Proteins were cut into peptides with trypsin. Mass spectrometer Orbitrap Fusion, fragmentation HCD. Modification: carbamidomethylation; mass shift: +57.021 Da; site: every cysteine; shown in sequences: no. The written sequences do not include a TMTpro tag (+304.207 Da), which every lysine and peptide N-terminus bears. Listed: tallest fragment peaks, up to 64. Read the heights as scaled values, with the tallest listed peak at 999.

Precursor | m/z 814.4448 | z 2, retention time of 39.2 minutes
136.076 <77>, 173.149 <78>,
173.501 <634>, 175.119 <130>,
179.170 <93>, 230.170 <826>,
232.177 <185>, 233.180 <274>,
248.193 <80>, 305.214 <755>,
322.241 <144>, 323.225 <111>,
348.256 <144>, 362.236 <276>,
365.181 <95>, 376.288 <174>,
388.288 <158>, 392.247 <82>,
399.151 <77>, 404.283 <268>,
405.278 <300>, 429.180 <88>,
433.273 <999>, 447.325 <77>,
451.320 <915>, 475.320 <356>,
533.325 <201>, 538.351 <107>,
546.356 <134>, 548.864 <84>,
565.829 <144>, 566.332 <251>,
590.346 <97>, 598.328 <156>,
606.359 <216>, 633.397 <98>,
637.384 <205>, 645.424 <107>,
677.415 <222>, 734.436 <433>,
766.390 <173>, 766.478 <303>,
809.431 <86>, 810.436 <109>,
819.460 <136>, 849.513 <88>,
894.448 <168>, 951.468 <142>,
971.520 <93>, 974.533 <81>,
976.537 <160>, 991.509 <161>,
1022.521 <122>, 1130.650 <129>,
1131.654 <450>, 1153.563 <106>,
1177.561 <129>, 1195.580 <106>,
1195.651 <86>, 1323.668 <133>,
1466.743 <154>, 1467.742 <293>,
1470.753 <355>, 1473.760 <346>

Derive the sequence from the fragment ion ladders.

The precursor m/z of 814.4448 at charge 2+ translates to a neutral mass of 1626.875 Da.

y ions: C-terminus first, starting mass water plus a proton (19.018):
y1 451.320: +432.302 = K(+304.21)
y3 677.415: +226.095 = maybe E + P; order not shown
y4 734.436: +57.021 = G
y6 1022.521: +288.085 = maybe C(+57.02) + Q; order not shown
y7 1153.563: +131.042 = M
Subtracting the last y ion from MH+: 474.32 = maybe A + V, or G + L/I, after taking off the terminal +304.21; order not shown

b series from the N-terminal end, starting value H+ (1.007):
b1 362.236: +361.229 = G with the terminal +304.21
b2 475.320: +113.084 = L/I
b3 606.359: +131.039 = M
b4 766.390: +160.031 = C(+57.02)
b5 894.448: +128.058 = Q
b6 951.468: +57.020 = G
b8 1177.561: +226.093 = maybe E + P; order not shown
Final b -> MH+ less water: 432.31 = K(+304.21)

These steps get as far as GLMCQG[226.093]K, leaving the gaps open. Any L could be I.

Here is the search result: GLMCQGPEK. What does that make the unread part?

PE accounts for the 226.093 gap (calc. 226.095).
Calculated mass 1626.872 Da; observed 1626.875 Da.

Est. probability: 99%
Explained peaks:
451.320 y1
305.214 whole tag
734.436 y4
475.320 b2
362.236 b1
677.415 y3
606.359 b3
766.390 b4
894.448 b5
951.468 b6
1177.561 b8
1022.521 y6
1153.563 y7
447.325 a2